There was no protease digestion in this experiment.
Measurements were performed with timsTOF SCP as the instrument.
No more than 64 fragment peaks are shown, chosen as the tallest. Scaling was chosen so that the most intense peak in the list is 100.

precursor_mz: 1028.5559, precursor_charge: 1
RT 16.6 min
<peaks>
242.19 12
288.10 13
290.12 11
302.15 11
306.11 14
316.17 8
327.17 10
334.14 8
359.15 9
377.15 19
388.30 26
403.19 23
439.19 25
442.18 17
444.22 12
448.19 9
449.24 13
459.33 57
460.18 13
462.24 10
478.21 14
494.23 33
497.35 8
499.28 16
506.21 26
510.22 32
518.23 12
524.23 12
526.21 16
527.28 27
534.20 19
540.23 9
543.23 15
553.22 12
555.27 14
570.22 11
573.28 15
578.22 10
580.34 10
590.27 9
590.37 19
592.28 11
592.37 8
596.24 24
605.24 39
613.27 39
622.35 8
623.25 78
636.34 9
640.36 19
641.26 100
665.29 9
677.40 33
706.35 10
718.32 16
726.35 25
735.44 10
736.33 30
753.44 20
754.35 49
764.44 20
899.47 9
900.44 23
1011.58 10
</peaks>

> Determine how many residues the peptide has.
9 residues.

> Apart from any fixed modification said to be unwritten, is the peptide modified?
No.

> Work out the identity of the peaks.
388.30 y3
459.33 y4
590.37 y5
677.40 y6
764.44 y7
439.19 b4
570.22 b5
641.26 b6
754.35 b7
623.25 b6-H2O
736.33 b7-H2O
613.27 a6
726.35 a7
288.10 int(SSM-H2O)
290.12 int(SMA)
306.11 int(SSM)
316.17 int(MAL)
377.15 int(SSMA)

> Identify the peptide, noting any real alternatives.
YTSSMALKK
Match probability: 99%

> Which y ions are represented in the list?
y3, y4, y5, y6 and y7.